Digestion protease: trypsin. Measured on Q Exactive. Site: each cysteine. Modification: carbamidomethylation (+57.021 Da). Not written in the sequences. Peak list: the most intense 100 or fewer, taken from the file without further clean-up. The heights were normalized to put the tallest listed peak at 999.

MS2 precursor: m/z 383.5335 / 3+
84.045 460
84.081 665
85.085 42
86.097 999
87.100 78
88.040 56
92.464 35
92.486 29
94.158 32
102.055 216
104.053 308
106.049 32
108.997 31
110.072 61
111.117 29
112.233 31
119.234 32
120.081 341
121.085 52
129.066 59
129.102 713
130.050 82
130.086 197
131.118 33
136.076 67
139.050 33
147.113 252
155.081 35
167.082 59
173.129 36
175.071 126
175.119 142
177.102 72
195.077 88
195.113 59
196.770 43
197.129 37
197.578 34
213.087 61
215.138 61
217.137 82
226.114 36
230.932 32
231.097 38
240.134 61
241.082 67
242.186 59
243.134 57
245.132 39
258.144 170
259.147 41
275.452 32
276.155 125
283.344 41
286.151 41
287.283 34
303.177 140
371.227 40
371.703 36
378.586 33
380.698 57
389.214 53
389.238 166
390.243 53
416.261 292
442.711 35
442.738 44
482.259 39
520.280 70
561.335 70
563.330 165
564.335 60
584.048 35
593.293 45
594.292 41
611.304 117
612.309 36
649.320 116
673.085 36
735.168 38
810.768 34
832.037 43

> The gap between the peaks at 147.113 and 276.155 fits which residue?
The difference is 129.042, which corresponds to glutamate (E), residue mass 129.043.

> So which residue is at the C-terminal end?
Lysine, K.

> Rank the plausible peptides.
{"EELKEMLEK": 0.99}

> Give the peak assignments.
147.11 (y1), 276.16 (y2), 389.24 (y3), 520.28 (y4), 649.32 (y5), 389.21 (y6^2), 129.10 (y1-H2O), 130.09 (y1-NH3), 258.14 (y2-H2O), 371.23 (y3-H2O), 380.70 (y6-NH3^2), 241.08 (b2-H2O), 482.26 (b4-H2O), 611.30 (b5-H2O), 102.06 (a1), 231.10 (a2), 84.05 (imm(E-H2O)), 84.08 (imm(K-NH3)), 86.10 (imm(L/I)), 104.05 (imm(M)), 85.09 (imm(K-NH3)+i), 87.10 (imm(L/I)+i), 259.15 (y2-H2O+i), 390.24 (y3+i), 612.31 (b5-H2O+i)

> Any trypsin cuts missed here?
Cleavage was missed after K4, for a total of 1.